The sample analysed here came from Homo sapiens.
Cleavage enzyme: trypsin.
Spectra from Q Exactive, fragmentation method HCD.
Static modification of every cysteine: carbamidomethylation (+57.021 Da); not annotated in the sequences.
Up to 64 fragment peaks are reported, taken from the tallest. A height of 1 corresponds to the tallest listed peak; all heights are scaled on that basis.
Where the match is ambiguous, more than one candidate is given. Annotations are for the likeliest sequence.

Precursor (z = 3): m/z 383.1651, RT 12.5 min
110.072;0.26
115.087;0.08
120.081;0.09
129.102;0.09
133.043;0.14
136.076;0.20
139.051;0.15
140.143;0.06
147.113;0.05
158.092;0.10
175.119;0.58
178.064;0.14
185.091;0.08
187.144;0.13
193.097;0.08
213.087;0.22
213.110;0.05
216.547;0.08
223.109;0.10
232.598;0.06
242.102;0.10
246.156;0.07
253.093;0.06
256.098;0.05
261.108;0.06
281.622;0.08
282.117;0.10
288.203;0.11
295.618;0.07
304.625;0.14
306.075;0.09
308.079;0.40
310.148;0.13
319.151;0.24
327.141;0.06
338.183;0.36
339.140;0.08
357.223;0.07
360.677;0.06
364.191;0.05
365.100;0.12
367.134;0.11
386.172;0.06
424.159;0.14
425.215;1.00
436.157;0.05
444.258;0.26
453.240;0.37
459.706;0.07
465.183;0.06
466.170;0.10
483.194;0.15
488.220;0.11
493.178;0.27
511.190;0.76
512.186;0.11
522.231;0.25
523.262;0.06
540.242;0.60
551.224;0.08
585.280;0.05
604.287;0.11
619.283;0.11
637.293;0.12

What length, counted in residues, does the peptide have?
Peptide length = 11 residues.

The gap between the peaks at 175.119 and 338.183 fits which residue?
The residue mass of tyrosine (Y) is 163.063, which matches the gap of 163.064.

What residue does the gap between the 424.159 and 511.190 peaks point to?
That is a gap of 87.031, so it matches serine (S) (residue mass 87.032).

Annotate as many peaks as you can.
425.215  y3
511.190  b6
540.242  y4
175.119  y1
338.183  y2
493.178  b6-18
110.072  immonium H
522.231  y4-18
319.151  y5^2
213.087  PD internal
136.076  immonium Y
483.194  a6
304.625  b7^2
424.159  b5
310.148  y5-18^2
637.293  y5
619.283  y5-18
367.134  b4
158.092  y1-17
185.091  SP internal
339.140  a4
295.618  b7-18^2
459.706  y8^2
253.093  DH internal
256.098  b6^2
213.110  y3^2

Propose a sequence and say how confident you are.
GGDHGSPDSYR (0.99)

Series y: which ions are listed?
y1, y2, y3, y4, y5 and y8.

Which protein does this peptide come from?
Adenylosuccinate lyase (ADSL, P30566), residues 4 to 14.

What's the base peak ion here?
m/z 425.215 is assigned as y3, that is, the last 3 residues (SYR), charge 1+.

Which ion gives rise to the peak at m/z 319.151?
m/z 319.151 is identified as y5^2, representing the last 5 residues (PDSYR), charge 2+.